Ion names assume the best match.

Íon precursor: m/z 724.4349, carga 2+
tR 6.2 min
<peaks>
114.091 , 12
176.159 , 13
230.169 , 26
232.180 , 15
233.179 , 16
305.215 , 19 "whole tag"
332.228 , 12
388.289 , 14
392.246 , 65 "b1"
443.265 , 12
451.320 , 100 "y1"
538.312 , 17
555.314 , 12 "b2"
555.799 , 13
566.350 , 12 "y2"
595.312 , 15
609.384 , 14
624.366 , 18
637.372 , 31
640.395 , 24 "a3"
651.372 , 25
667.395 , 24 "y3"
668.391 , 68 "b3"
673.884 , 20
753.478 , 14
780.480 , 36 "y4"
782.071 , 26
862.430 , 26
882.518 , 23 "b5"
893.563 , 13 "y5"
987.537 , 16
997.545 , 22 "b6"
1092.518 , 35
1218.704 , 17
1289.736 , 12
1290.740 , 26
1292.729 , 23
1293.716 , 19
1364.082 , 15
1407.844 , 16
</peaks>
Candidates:
1. (+304.21)-SYLLTDK(+304.21) (confidence 0.99)
Modifications: a TMTpro tag on the N-terminus and a TMTpro tag on K7 | Formula: C54[13C]14H112N10[15N]4O19 | Precursor mass error: -1.8 ppm | Share of listed intensity explained: 45% | Cleavages seen: 6 of 6 | From protein: Probable phospholipid-transporting ATPase IIA (ATP9A, O75110) | Protein positions: 386-392 | Residues whose order the peaks leave open: none

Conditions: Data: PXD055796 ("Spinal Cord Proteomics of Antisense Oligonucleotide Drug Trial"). Sample from Homo sapiens. Recorded for this sample: run type: fraction series; material: spinal cord tissue; extract: high-pH reversed-phase peptide fraction; fraction: 06. Proteins were subjected to digestion with trypsin. The instrument was Orbitrap Astral, and the fragmentation method was HCD.